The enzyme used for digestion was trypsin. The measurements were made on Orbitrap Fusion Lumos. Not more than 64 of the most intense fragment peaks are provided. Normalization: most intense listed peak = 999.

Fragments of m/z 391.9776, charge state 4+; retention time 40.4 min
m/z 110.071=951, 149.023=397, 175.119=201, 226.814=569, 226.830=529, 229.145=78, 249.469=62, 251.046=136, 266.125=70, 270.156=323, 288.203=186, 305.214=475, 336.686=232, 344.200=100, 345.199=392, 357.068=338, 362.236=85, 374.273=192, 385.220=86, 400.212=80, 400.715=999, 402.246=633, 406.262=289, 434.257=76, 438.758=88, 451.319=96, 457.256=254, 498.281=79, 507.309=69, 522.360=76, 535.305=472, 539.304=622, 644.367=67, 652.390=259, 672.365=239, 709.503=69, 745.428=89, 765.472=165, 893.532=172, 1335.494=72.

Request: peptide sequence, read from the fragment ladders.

The neutral mass calculated from the precursor m/z 391.9776 and charge 4+ is 1563.881 Da.

y-ion series, C-terminus onward, starting at 19.018 (water plus a proton):
y1 175.119: +156.101 = R
y2 288.203: +113.084 = L/I
y3 402.246: +114.043 = N
y4 539.304: +137.058 = H
y5 652.390: +113.086 = L/I
y6 765.472: +113.082 = L/I
y7 893.532: +128.060 = Q
From: last y ion; to: whole peptide (MH+); difference: 671.36 = residues left unassigned

b ions, from the N-terminus, starting at a proton (1.007):
b1 406.262: +405.255 = T with the terminal +304.21
b2 535.305: +129.043 = E
b3 672.365: +137.060 = H

Assigned peptide (+304.21)-TEHQILHNLR, theoretical mass 1563.881 Da. The masses do not tell L from I, so that choice is not read from the ladders.

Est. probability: 0.99
Labelled peaks:
y1 +R	175.119
y2 +L	288.203
y3 +N	402.246
y4 +H	539.304
y4(2+)	270.156
y5 +L	652.390
y6 +I	765.472
y7 +Q	893.532
y8(3+) +H	344.200
b1 +(+304.21)-T	406.262
b2 +E	535.305
b3 +H	672.365
b3(2+)	336.686
b4(2+) +Q	400.715
b5(2+) +I	457.256
y3-17	385.220
y7-17(2+)	438.758
a2	507.309
a3	644.367
int. HQ	266.125
imm H	110.071
tag ion	305.214